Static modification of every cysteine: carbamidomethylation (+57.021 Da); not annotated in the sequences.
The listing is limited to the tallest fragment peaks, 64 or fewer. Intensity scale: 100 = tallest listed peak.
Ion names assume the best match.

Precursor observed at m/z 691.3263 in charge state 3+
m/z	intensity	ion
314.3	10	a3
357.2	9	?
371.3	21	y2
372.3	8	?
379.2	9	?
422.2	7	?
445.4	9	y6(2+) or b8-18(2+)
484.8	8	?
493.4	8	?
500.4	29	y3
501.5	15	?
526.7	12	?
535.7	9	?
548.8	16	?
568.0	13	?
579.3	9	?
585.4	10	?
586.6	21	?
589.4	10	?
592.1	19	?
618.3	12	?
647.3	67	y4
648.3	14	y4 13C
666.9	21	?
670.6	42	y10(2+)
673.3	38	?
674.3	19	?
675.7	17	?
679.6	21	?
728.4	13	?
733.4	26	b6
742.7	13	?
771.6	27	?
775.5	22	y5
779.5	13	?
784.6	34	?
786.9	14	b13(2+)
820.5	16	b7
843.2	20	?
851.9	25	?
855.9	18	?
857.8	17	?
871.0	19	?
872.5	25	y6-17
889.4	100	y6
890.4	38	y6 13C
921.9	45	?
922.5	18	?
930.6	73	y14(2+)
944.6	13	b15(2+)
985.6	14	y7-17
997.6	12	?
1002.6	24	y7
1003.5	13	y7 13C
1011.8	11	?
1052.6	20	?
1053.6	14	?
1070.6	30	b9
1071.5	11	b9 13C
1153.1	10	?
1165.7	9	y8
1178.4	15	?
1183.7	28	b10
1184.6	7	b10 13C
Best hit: VIEEDFSSYINQFEWR[Label:13C(6)15N(4)]
Confidence: 99%
Calculated monoisotopic mass: 2070.9562 Da; Precursor mass error: +0.4 ppm; Bond coverage: 11 of 15; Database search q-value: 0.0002; From protein: Malonyl CoA-acyl carrier protein transacylase (fabD, Q93QD4); Location: 205-220; Organism: Staphylococcus aureus; Neutral mass: 2070.957 Da; Order not fixed by the main ion series: V1-I2, E3-F6

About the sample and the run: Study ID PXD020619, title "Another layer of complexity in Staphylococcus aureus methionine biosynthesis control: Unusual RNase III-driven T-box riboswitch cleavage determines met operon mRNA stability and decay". The sample was obtained from Staphylococcus aureus subsp. aureus str. Newman. Recorded for this sample: strain: Newman; material: cells; medium: chemically defined medium without methionine; treatment: methionine addition after methionine deprivation; dose: 10 mM methionine. The proteins had been digested by trypsin. Fragment masses are of low resolution, good to about 0.5 m/z.